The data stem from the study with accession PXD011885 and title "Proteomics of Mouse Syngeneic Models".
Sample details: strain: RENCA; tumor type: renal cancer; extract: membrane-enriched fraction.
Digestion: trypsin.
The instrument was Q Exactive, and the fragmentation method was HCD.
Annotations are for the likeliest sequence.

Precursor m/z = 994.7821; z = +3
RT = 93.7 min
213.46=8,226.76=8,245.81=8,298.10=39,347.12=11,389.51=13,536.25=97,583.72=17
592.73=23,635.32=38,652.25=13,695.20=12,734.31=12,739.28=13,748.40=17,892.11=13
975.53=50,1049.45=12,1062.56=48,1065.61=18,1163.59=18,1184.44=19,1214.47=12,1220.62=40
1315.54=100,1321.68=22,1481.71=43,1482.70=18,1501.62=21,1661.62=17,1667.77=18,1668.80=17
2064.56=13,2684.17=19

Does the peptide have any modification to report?
Yep: carbamidomethylation on C2, carbamidomethylation on C9, carbamidomethylation on C14 and carbamidomethylation on C24.

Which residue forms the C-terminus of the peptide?
K, that is, lysine.

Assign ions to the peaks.
298.10 b2, 347.12 int WC[Carbamidomethyl], 536.25 y4, 592.73 b11-18^2, 635.32 y5, 652.25 b6, 739.28 b7, 748.40 y6, 975.53 y9, 1062.56 y10, 1163.59 y11, 1184.44 b11-18, 1220.62 y12, 1315.54 b12, 1321.68 y13, 1481.71 y14, 1501.62 b13, 1661.62 b14, 1667.77 y15

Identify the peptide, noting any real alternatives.
1) HC[Carbamidomethyl]PDAASTC[Carbamidomethyl]TTLWC[Carbamidomethyl]TGTSGGLLVC[Carbamidomethyl]QTK 0.99

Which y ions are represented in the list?
y4, y5, y6, y9, y10, y11, y12, y13, y14 and y15.

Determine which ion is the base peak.
m/z 1315.54: b12, the first 12 residues (HCPDAASTCTTL), charge 1+.

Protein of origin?
A disintegrin and metalloproteinase with thrombospondin motifs 1 (Adamts1, P97857), residues 499 to 525.